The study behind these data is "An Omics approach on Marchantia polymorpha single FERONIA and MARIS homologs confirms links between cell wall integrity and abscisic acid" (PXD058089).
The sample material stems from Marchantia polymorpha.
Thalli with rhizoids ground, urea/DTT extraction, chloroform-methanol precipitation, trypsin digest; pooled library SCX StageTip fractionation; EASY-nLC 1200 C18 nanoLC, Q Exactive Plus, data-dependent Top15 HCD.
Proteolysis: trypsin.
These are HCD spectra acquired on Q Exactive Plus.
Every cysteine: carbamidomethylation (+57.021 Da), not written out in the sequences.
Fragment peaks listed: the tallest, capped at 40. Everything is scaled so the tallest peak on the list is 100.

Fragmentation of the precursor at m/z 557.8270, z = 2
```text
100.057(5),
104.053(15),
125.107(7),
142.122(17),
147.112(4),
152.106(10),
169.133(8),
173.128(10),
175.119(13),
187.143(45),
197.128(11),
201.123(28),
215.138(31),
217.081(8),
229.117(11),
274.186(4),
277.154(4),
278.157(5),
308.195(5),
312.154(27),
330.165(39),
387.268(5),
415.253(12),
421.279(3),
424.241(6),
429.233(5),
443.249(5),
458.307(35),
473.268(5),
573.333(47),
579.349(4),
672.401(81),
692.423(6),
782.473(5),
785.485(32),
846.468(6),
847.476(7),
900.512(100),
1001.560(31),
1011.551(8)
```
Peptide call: LTDIVDALVR [secure]
Modified residues: none; Precursor mass error: +0.1 ppm; Share of listed intensity explained: 80%; Bond coverage: 9 of 9; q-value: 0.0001; Protein match: Uridine 5'-monophosphate synthase (AXG93_977s1020, A0A176WBH2); Species: Marchantia polymorpha; Order not shown by the fragments: none
Assignments: y8 at 900.512; y6 at 672.401; y5 at 573.333; a2 at 187.143; b3 at 330.165; y4 at 458.307; y7 at 785.485; b2 at 215.138; y9 at 1001.560; internal-DI-CO at 201.123; b3-H2O at 312.154; y1 at 175.119; a4 at 415.253; internal-DI at 229.117; b2-H2O at 197.128; internal-TD at 217.081; y3 at 387.268; b4 at 443.249; internal-TDIV at 429.233; y2 at 274.186